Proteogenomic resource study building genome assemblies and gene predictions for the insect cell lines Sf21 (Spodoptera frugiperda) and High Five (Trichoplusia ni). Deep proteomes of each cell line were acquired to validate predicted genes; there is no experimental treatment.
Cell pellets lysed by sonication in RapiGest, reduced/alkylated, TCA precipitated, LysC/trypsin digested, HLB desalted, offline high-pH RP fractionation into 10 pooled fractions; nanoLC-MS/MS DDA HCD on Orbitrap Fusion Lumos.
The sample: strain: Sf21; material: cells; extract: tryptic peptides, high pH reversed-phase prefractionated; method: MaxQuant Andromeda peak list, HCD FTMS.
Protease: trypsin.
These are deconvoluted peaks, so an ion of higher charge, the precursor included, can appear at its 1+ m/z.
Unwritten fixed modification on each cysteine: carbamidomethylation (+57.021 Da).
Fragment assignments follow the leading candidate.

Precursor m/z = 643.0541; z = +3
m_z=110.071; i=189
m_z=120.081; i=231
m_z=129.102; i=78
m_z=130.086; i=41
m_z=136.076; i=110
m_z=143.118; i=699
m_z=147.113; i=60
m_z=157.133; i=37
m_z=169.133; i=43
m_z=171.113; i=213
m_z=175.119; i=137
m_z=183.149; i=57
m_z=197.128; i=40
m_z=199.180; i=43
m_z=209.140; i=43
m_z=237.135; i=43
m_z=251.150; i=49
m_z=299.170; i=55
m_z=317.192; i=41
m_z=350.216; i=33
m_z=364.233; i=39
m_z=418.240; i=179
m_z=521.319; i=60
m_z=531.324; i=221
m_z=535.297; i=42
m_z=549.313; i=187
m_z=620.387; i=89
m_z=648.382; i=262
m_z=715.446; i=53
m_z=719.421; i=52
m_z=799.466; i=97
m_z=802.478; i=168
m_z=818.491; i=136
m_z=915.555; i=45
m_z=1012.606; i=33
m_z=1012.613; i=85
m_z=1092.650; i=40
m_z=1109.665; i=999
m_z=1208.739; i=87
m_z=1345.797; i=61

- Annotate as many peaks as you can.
  y1 175.12 | y3 317.19 | y4 418.24 | y5 531.32 | y7 715.45 | y8 802.48 | y10 1012.61 | y11 1109.67 | y12 1208.74 | y13 1345.80 | b2 171.11 | b8 719.42 | b9 818.49 | b11 1012.61 | y11-NH3 1092.65 | a2 143.12 | int. VP-CO 169.13 | int. VP 197.13 | int. HV-CO 209.14 | int. HV 237.14 | int. LH 251.15 | int. GGAL 299.17 | int. LHV 350.22 | int. LLH 364.23 | imm H 110.07

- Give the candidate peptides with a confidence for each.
  1) AVGGALLHVPPLSALLTAAR	near certain

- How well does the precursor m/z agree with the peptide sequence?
  The theoretical value, m/z 643.0544, yields a relative error of -0.5 ppm.

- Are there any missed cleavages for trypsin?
  No missed cleavages.